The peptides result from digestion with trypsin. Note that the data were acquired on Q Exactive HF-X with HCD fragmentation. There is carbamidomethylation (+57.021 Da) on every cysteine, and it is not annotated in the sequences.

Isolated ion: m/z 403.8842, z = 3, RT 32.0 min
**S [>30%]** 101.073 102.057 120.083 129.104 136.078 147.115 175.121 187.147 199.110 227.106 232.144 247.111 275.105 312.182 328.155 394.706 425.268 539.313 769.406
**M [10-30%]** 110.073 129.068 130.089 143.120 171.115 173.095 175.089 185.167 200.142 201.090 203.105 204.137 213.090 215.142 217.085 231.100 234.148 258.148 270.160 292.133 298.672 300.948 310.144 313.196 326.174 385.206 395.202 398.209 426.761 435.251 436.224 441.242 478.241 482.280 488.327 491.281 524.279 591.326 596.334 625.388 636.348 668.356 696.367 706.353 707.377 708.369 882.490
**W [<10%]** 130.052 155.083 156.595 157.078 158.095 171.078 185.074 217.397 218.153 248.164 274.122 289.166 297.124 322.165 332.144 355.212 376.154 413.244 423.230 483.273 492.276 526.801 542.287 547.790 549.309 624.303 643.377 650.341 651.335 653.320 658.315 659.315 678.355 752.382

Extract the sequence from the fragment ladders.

The precursor is at m/z 403.8842, its charge is 3+, and its neutral mass is 1208.631 Da.

Stepping through the y ions from the C-terminus, beginning from water plus a proton (19.018):
y1 175.121: +156.103 = R
y2 312.182: +137.061 = H
y3 425.268: +113.086 = L/I
y4 539.313: +114.045 = N
y5 668.356: +129.043 = E
y6 769.406: +101.050 = T
y7 882.490: +113.084 = L/I
Intact peptide (MH+) less the final y ion: 327.15 = a gap of unknown composition

Stepping through the b ions from the N-terminus, beginning from a proton (1.007):
b2 227.106: +226.099 = a mass that would fit E + P
b3 328.155: +101.049 = T
b4 441.242: +113.087 = L/I
b5 542.287: +101.045 = T

That gives [gap 226.099]TLTENLHR; these steps do not settle the rest. L is written for L/I.

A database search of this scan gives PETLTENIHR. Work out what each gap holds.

- PE: calculated 226.095, observed 226.099
The peptide's calculated mass is 1208.615 Da.

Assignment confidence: firm, 99%
Assigned peaks: 175.121 y1; 312.182 y2; 156.595 y2^2; 425.268 y3; 539.313 y4; 270.160 y4^2; 668.356 y5; 769.406 y6; 385.206 y6^2; 882.490 y7; 492.276 y8^2; 227.106 b2; 328.155 b3; 441.242 b4; 542.287 b5; 158.095 y1-NH3; 650.341 y5-H2O; 651.335 y5-NH3; 752.382 y6-NH3; 483.273 y8-H2O^2; 547.790 y9-H2O^2; 310.144 b3-H2O; 423.230 b4-H2O; 524.279 b5-H2O; 653.320 b6-H2O; 199.110 a2; 413.244 a4; 398.209 parent-NH3^3; 102.057 Imm-E; 110.073 Imm-H